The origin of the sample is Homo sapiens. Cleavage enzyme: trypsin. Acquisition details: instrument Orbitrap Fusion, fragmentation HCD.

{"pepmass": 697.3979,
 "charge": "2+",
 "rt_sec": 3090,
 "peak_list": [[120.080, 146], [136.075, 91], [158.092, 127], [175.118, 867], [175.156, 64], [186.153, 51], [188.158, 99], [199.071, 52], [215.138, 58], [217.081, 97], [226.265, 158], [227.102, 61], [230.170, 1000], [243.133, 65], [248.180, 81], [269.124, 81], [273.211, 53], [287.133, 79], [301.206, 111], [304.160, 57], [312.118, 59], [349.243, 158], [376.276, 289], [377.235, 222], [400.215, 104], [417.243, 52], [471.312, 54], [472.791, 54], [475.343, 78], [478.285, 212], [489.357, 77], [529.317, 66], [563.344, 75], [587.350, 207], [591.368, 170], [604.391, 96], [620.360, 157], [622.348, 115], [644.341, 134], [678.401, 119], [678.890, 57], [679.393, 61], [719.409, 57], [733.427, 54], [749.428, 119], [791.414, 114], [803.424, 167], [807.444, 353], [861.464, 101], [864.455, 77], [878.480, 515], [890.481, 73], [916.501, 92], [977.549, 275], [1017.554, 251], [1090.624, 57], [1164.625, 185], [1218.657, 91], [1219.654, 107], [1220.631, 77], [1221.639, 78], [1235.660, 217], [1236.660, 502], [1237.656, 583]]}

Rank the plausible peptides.
#1 [TMT6plex]-FTISEAVLER [0.99]

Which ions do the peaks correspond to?
120.080: immonium F, 158.092: y1-NH3+, 175.118: y1+, 199.071: internal SE-H2O, 215.138: internal TI, 217.081: internal SE, 230.170: whole tag, 243.133: internal LE, 287.133: y2-NH3+, 304.160: y2+, 349.243: a1+, 377.235: b1+, 400.215: y3-NH3+, 417.243: y3+, 478.285: b2+, 587.350: y5+, 591.368: b3+, 678.401: b4+, 803.424: y7+, 807.444: b5+, 878.480: b6+, 916.501: y8+, 977.549: b7+, 1017.554: y9+, 1090.624: b8+

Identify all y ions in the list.
y1, y2, y3, y5, y7, y8 and y9.

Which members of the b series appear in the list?
b1, b2, b3, b4, b5, b6, b7 and b8.

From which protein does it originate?
LIM and calponin homology domains-containing protein 1 (LIMCH1, Q9UPQ0), residues 450 to 459.